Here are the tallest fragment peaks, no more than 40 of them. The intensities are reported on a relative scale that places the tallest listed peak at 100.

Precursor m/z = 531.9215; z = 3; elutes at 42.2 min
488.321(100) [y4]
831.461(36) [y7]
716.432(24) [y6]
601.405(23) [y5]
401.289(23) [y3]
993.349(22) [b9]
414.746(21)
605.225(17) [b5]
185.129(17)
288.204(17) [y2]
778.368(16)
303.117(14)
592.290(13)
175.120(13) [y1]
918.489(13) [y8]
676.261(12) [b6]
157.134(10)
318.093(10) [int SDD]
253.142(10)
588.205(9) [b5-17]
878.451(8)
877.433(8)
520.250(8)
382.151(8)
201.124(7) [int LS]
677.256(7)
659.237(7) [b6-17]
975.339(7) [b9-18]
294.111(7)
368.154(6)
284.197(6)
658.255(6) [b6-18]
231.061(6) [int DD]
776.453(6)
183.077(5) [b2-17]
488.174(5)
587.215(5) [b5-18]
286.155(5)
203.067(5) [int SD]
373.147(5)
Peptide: QAEEM[Oxidation]ASDDLSLIR
Chance of being right: 0.99
Mods: oxidation on M5
Chemical formula: C64H108N18O27S
Precursor mass error: +4.7 ppm
Matched intensity: 67%
Backbone bonds with an ion: 9 of 13
Protein: Baculoviral IAP repeat-containing protein 2 (BIRC2, Q13490)
Location: 449-462
Organism: Homo sapiens
Neutral mass: 1592.743 Da

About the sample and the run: The analysed material came from Homo sapiens. The proteins underwent trypsin digestion. For these spectra the fragmentation method was HCD.